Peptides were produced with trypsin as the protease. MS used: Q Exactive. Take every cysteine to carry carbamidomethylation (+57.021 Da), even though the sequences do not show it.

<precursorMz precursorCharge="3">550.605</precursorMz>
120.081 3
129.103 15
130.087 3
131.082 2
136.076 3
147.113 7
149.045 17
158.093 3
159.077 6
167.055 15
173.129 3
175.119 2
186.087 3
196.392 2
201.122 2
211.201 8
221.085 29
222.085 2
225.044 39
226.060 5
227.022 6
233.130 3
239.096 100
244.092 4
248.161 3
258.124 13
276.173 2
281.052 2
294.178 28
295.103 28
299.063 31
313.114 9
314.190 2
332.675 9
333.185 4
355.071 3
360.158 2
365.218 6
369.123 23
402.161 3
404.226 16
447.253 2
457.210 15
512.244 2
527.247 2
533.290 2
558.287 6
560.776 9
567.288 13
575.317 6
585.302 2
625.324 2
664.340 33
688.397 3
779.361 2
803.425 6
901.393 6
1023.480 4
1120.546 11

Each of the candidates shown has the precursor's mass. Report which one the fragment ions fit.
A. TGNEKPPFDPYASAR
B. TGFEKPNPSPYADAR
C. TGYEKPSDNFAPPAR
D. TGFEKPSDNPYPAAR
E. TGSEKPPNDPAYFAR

TGNEKPPFDPYASAR, choice A. Per candidate, the matched b and y ions number 13 for A, 3 for B, 2 for C, 2 for D and 4 for E.

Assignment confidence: firm
Assigned peaks: y1 at 175.12, y3 at 333.19, y4 at 404.23, y5 at 567.29, y6 at 664.34, y6^2 at 332.68, y7 at 779.36, y9 at 1023.48, y9^2 at 512.24, y10 at 1120.55, y10^2 at 560.78, b2 at 159.08, b4 at 402.16, y1-NH3 at 158.09, a2 at 131.08, internal PFD at 360.16, internal PPFD at 457.21, imm F at 120.08, imm Y at 136.08